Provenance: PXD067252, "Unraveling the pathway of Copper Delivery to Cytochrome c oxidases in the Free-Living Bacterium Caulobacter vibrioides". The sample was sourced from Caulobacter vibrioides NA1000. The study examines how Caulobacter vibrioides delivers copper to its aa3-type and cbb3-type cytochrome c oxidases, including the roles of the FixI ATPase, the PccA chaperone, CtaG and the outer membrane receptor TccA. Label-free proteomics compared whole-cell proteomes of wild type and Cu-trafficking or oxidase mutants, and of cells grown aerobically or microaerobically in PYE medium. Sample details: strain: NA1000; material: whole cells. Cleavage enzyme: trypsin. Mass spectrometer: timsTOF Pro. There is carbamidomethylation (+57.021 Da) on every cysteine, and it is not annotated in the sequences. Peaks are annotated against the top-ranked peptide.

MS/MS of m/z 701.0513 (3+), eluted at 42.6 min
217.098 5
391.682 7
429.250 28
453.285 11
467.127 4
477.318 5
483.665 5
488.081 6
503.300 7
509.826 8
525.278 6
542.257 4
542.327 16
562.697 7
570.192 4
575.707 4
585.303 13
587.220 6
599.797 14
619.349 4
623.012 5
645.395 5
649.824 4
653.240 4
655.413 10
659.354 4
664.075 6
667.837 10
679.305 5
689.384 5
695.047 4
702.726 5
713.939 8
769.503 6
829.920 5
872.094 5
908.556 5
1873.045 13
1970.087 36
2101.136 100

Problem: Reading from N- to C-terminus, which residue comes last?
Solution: Lysine, i.e. K.

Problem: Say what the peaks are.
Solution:
429.250 y4+
542.327 y5+ +L
655.413 y6+ +I
453.285 y8++ +HL
509.826 y9++ +I
645.395 y12++ +TGL
713.939 y13++ +H
1873.045 y17+
1970.087 y18+ +P
542.257 b10++
587.220 b5-NH3+
695.047 precursor-H2O+++
2101.136 precursor+
477.318 int LIHL

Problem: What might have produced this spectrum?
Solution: MPNNFAHTGLIHLILPNAK (prob. 99%)

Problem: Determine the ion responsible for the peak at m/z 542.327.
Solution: That's y5+ at m/z 542.327, in other words the last 5 residues (LPNAK), charge 1+.